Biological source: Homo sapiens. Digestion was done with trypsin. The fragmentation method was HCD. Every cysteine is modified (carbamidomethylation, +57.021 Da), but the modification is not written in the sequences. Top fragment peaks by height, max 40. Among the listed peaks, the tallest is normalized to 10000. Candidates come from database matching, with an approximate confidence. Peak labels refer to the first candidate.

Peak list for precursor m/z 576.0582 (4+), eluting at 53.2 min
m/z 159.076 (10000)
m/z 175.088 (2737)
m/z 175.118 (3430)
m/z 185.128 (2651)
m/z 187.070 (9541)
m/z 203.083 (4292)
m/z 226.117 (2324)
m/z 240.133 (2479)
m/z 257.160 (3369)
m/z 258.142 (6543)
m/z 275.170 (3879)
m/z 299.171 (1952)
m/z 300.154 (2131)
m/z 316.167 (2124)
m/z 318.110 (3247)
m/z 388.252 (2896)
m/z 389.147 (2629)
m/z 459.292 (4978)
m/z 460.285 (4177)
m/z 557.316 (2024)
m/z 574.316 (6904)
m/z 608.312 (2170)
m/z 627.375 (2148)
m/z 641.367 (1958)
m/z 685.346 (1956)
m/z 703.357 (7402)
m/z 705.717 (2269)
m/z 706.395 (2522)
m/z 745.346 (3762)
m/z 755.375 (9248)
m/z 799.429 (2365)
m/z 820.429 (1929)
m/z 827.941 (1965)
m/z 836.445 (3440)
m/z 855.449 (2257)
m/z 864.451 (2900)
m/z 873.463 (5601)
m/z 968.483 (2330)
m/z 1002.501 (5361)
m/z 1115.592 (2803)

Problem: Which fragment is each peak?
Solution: 275.170 = y2, 388.252 = y3, 459.292 = y4, 574.316 = y5, 703.357 = y6, 873.463 = y8, 1002.501 = y9, 1115.592 = y10, 836.445 = y15^2+, 705.717 = y19^3+, 187.070 = b2, 318.110 = b3, 389.147 = b4, 745.346 = b7, 864.451 = b16^2+, 257.160 = y2-H2O, 258.142 = y2-NH3, 685.346 = y6-H2O, 855.449 = y8-H2O, 159.076 = a2, 175.088 = internal MA-CO, 185.128 = internal AL, 203.083 = internal MA, 300.154 = internal LEG, 316.167 = internal MAL

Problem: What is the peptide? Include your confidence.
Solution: GEMALKDAKNKLEGLEDALQK
Probability: 0.99
Other contenders: none in contention

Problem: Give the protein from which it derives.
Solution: Keratin, type II cytoskeletal 6A (KRT6A, P02538), residues 416 to 436 (not unique: other genes encoding it, 2).

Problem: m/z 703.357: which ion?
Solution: Ion y6 is the peak at m/z 703.357: the last 6 residues (EDALQK), charge 1+.

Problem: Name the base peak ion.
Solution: You are looking at a2 at m/z 159.076, which corresponds to the first 2 residues (GE), charge 1+, minus CO.

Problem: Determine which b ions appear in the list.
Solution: b2, b3, b4, b7 and b16.